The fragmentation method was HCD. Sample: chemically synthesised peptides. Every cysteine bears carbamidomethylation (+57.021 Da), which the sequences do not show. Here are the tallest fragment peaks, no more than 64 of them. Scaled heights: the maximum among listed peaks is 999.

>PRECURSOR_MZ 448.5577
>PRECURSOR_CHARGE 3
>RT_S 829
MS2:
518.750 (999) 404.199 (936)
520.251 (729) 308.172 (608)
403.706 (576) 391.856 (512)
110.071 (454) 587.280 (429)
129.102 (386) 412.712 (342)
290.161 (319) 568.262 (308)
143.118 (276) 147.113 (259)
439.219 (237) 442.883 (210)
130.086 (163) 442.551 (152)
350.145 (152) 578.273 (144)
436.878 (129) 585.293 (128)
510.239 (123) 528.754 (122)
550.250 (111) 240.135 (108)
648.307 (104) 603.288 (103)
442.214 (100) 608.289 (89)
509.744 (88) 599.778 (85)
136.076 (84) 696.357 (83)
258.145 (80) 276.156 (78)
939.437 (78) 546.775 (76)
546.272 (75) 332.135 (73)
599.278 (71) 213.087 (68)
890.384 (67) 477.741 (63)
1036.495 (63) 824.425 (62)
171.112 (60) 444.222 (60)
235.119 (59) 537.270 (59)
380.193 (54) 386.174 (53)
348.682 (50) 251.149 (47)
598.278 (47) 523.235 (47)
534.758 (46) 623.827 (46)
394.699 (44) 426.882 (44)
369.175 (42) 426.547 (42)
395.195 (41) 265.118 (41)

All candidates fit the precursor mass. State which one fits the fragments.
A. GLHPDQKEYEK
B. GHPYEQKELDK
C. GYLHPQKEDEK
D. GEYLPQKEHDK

A
Matched b and y ions by option: 17 for A, 2 for B, 8 for C and 2 for D.

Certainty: 99%
Peak assignments:
- y8++, 518.750
- y6-NH3++, 404.199
- b5, 520.251
- b3, 308.172
- y6-H2O++, 403.706
- y9+++, 391.856
- imm(H), 110.071
- y9++, 587.280
- y1-H2O, 129.102
- y6++, 412.712
- b3-H2O, 290.161
- y4, 568.262
- a2, 143.118
- y1, 147.113
- y3, 439.219
- prec-NH3+++, 442.883
- y1-NH3, 130.086
- prec-H2O+++, 442.551
- int. HPD, 350.145
- y9-H2O++, 578.273
- y8-NH3++, 510.239
- y4-H2O, 550.250
- b6, 648.307
- y8-H2O++, 509.744
- b10++ 13C, 599.778
- imm(Y), 136.076
- y5, 696.357
- y2-H2O, 258.145
- y2, 276.156
- y7, 939.437
- b10++, 599.278
- int. PD, 213.087
- y8, 1036.495
- b2, 171.112
- b8-H2O++, 444.222
- int. HP, 235.119
- b7-NH3++, 380.193
- y5++, 348.682
- int. LH, 251.149
- b9++, 534.758